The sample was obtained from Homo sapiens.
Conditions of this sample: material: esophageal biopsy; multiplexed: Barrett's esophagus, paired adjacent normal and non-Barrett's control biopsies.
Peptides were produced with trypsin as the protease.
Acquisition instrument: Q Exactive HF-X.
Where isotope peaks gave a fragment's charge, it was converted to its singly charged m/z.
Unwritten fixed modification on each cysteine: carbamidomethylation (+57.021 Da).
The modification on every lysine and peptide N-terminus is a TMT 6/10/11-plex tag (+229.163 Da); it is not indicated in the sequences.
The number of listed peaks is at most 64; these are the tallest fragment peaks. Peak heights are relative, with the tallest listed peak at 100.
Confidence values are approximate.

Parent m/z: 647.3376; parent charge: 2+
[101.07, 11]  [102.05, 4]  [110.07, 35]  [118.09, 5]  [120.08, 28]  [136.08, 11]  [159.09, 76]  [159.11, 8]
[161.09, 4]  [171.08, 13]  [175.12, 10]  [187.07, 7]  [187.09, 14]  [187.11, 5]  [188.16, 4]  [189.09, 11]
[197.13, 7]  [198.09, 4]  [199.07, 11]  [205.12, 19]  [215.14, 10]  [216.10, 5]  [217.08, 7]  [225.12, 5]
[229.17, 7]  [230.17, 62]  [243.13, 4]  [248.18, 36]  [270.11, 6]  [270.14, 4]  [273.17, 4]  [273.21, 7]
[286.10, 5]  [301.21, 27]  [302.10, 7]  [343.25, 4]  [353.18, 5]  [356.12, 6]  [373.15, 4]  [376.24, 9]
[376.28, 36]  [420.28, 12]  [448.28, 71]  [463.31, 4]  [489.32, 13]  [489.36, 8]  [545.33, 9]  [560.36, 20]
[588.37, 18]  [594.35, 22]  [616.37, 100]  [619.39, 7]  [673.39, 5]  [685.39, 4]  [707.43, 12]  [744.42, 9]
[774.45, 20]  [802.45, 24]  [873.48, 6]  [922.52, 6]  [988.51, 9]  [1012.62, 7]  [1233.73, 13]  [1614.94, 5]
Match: AFPAWADTSV
Certainty: 0.99
PTMs: only the fixed ones
Precursor error: +0.2 ppm
Bond coverage: 9 of 9
Neutral mass: 1292.661 Da
Order taken from the database: none
Peak assignments: 616.37 b4 | 159.09 Imm-W | 448.28 b2 | 230.17 tag ion | 120.08 Imm-F | 301.21 b1 | 802.45 b5 | 774.45 a5 | 205.12 y2 | 588.37 a4 | 171.08 internal TS-18 | 420.28 a2 | 189.09 internal TS | 199.07 internal DT-18 | 988.51 b7 | 545.33 b3 | 273.21 a1 | 217.08 internal DT | 187.07 internal AD | 873.48 b6 | 118.09 y1 | 187.11 y2-18 | 161.09 internal TS-28 | 373.15 internal WAD